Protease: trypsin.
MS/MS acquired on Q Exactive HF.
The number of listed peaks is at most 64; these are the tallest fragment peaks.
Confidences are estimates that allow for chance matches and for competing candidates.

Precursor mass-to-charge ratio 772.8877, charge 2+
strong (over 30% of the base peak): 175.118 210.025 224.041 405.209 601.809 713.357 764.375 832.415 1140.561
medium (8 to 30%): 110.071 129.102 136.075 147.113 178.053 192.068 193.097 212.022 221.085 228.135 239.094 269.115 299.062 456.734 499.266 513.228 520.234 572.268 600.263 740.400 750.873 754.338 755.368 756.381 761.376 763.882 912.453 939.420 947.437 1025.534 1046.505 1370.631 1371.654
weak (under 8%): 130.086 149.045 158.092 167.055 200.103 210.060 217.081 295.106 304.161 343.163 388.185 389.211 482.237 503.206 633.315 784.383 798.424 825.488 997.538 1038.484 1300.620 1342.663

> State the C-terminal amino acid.
Arginine, R.

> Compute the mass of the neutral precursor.
M = (m/z − 1.00728) × 2 = 1543.761 Da.

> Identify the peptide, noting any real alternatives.
LNDRVDAQIDTER
Probability correct: 0.99

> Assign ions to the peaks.
158.092: y(1)-NH3 | 175.118: y(1) | 200.103: int. AQ | 217.081: int. DT | 228.135: b(2) | 304.161: y(2) | 343.163: b(3) | 388.185: y(3)-NH3 | 405.209: y(3) | 456.734: b(8) 2+ | 482.237: b(4)-NH3 | 499.266: b(4) | 503.206: y(4)-NH3 | 520.234: y(4) | 601.809: y(10) 2+ | 633.315: y(5) | 713.357: b(6) | 761.376: y(6) | 763.882: parent-H2O 2+ | 764.375: parent-NH3 2+ | 784.383: b(7) | 832.415: y(7) | 912.453: b(8) | 947.437: y(8) | 997.538: a(9) | 1025.534: b(9) | 1046.505: y(9) | 1140.561: b(10) | 1300.620: y(11)-NH3

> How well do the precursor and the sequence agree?
We calculate m/z 772.8868, so the error is +1.2 ppm.